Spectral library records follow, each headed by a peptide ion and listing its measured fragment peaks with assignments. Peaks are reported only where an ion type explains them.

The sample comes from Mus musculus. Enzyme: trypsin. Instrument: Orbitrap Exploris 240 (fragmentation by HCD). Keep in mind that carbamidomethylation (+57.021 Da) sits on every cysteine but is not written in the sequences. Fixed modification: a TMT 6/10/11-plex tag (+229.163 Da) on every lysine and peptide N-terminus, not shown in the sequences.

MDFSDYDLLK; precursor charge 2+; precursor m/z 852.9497
```
120.081  6 = imm. F
136.076  9 = imm. Y
230.170  100 = intact tag
333.216  17 = a1
361.210  20 = b1
376.275  56 = y1
476.237  78 = b2
489.359  27 = y2
595.311  10 = a3
602.443  56 = y3
623.306  15 = b3
682.342  5 = a4
710.337  12 = b4
717.470  14 = y4
825.364  70 = b5
843.943  8 = precursor-H2O²⁺
880.534  35 = y5
960.431  5 = a6
988.427  11 = b6
995.559  9 = y6
1082.592  14 = y7
1103.454  99 = b7
1188.542  5 = a8
1216.539  27 = b8
1229.662  19 = y8
1301.624  4 = a9
1329.623  19 = b9
1344.686  13 = y9
```
Match confidence: high